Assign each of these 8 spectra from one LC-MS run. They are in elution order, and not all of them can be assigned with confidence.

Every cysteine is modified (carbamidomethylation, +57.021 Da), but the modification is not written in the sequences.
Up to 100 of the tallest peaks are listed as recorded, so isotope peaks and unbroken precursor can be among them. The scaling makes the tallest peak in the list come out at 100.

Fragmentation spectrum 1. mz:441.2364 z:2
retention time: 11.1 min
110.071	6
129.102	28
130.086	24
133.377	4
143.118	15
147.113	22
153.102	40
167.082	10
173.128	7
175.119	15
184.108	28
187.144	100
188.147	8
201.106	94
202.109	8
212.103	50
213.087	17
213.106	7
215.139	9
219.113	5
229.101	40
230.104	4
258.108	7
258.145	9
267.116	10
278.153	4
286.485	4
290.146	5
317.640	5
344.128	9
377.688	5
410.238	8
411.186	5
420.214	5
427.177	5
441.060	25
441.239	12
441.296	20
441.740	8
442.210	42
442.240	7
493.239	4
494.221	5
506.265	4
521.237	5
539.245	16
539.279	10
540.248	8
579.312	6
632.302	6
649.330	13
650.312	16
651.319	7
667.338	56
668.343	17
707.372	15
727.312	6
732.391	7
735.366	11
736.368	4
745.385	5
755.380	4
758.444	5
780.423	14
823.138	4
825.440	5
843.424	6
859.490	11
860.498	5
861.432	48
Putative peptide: no peptide assigned

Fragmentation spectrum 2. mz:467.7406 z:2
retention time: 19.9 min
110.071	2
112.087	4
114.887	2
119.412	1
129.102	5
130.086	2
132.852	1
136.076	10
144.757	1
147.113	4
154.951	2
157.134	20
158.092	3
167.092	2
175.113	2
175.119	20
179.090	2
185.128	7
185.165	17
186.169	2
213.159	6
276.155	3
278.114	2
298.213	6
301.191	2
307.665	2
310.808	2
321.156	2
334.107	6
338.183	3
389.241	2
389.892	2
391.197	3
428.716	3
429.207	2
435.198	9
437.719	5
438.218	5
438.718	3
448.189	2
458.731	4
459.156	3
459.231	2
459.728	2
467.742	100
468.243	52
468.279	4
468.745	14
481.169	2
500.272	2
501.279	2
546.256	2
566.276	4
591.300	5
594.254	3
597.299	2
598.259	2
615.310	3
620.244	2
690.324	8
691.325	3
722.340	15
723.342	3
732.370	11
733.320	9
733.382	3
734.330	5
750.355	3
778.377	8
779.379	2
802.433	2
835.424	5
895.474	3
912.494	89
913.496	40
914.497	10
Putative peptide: unassigned

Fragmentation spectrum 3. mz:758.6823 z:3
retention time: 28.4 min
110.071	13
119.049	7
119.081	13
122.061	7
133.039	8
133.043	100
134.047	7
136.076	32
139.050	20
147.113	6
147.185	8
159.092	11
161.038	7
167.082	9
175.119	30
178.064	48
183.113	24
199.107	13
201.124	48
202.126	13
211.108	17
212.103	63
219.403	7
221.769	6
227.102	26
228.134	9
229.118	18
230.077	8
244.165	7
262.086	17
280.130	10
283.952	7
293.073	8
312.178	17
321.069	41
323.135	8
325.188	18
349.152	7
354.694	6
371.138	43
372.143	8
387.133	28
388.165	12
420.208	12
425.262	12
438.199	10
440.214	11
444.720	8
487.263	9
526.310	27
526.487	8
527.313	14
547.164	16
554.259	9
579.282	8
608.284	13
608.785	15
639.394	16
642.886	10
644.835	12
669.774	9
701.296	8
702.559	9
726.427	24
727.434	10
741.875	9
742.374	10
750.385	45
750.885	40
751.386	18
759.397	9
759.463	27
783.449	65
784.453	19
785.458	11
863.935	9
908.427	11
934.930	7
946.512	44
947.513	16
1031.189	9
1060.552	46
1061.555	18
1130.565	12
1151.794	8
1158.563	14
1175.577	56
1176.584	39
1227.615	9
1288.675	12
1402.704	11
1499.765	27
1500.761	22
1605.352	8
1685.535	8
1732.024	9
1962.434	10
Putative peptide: not identified
Several fragments fit a peptide of similar m/z: EVCCPEPNLNNYGSITLHR (3+), giving y1 at 175.12 | b2 at 229.12 | y2 at 312.18 | y3 at 425.26 | y4 at 526.31 | y5 at 639.39 | y6 at 726.43 | y7 at 783.45 | y8 at 946.51 | y9 at 1060.55

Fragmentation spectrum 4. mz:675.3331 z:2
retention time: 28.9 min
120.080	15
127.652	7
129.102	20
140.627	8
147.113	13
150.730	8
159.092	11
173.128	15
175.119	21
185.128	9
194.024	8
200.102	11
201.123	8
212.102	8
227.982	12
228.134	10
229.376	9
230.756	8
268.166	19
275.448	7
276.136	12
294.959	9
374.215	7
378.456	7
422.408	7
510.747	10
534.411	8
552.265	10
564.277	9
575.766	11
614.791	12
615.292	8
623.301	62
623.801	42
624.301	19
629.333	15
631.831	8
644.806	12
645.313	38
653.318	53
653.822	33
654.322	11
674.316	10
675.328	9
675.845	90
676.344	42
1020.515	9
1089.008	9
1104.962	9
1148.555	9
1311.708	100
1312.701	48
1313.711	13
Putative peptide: no confident match

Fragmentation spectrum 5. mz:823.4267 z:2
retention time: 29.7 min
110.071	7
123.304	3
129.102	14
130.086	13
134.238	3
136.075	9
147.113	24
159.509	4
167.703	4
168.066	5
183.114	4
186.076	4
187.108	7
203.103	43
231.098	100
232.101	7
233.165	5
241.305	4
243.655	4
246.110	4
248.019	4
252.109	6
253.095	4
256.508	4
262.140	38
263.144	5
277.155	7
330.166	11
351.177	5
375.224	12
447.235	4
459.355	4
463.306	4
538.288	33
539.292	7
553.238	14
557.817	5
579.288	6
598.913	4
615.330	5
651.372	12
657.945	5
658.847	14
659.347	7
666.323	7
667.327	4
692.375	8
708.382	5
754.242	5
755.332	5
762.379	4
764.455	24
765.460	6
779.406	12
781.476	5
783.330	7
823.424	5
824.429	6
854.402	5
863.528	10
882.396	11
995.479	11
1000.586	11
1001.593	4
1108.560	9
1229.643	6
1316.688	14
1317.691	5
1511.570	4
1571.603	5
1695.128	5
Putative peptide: unassigned

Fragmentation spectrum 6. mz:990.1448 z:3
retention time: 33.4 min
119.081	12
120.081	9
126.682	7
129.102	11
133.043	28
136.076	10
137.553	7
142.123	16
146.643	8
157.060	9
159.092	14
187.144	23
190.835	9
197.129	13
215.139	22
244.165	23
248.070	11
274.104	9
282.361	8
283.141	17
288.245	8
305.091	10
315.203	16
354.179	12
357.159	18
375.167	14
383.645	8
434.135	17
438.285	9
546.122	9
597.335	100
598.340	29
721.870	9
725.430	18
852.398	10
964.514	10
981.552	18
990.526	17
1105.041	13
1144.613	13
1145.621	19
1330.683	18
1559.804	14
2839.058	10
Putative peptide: ITCSGELLDEQYTQWYQQKPGQAPK
Certainty: probable, 90%
Share of listed intensity explained: 71%; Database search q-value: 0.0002
Matched peaks: y2 at 244.17 | y3 at 315.20 | y6 at 597.34 | y7 at 725.43 | y9 at 981.55 | y10 at 1144.61 | y11 at 1330.68 | y13 at 1559.80 | b2 at 215.14 | b3 at 375.17 | y1-H2O at 129.10 | y9-NH3 at 964.51 | b2-H2O at 197.13 | b3-H2O at 357.16 | a2 at 187.14 | internal CS at 248.07 | internal SGE at 274.10 | internal PGQ at 283.14 | internal CSG at 305.09 | internal PGQA at 354.18 | internal CSGE at 434.14 | C(cam) immonium at 133.04 | Y immonium at 136.08 | W immonium at 159.09 | y6 iso1 at 598.34

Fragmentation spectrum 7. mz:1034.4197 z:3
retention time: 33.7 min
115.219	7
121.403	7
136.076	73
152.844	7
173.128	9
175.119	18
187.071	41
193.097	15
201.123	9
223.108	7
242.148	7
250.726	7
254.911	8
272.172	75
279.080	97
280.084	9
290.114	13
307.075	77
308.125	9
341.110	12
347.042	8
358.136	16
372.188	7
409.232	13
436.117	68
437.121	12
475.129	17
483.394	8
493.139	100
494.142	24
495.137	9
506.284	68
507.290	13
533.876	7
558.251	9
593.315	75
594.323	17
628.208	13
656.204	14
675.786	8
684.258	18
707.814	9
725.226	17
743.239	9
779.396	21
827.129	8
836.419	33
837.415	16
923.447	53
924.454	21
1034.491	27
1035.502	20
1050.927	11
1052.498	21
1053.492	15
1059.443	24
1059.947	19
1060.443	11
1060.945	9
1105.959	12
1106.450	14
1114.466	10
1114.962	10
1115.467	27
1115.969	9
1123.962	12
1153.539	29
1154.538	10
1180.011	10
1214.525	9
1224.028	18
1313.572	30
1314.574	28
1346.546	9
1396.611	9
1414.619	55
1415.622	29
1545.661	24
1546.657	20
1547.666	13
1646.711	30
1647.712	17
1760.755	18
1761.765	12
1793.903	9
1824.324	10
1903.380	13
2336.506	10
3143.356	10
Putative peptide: unknown

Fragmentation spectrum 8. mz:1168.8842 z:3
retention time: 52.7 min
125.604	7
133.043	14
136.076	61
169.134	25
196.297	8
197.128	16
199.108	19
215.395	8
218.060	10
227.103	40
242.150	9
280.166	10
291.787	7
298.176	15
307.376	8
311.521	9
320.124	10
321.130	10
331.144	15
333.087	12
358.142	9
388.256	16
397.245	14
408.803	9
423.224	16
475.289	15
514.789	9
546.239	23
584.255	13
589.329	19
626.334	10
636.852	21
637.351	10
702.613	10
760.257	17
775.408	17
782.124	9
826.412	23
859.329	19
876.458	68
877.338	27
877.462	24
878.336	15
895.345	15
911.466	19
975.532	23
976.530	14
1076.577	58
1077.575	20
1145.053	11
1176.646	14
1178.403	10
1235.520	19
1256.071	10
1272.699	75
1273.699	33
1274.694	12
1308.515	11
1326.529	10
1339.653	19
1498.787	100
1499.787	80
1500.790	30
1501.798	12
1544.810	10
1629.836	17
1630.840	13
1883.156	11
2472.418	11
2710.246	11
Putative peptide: CGDTSSSTVTLGCLVSSYMPEPVTVTWNSGALK
Certainty: probable, 90%
Share of listed intensity explained: 75%; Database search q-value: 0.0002
Matched peaks: y4 at 388.26 | y5 at 475.29 | y6 at 589.33 | y7 at 775.41 | y8 at 876.46 | y9 at 975.53 | y10 at 1076.58 | y12 at 1272.70 | y12^2 at 636.85 | y14 at 1498.79 | y15 at 1629.84 | b2 at 218.06 | b3 at 333.09 | b9 at 895.35 | b13 at 1326.53 | b9-H2O at 877.34 | b13-H2O at 1308.52 | a1 at 133.04 | internal PV-CO at 169.13 | internal PV at 197.13 | internal PE-CO at 199.11 | internal PE at 227.10 | internal GAL at 242.15 | internal PVT-H2O at 280.17 | internal PVT at 298.18 | internal LGC at 331.14 | internal MPE at 358.14 | internal PVTV at 397.25 | internal PEPV at 423.22 | Y immonium at 136.08 | y12^2 iso1 at 637.35 | y8 iso1 at 877.46 | b9-H2O iso1 at 878.34 | y9 iso1 at 976.53 | y10 iso1 at 1077.58 | y12 iso1 at 1273.70 | y12 iso2 at 1274.69 | y14 iso1 at 1499.79 | y14 iso2 at 1500.79 | y14 iso3 at 1501.80 | y15 iso1 at 1630.84

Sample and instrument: Digestion: trypsin. The instrument in this experiment was Q Exactive.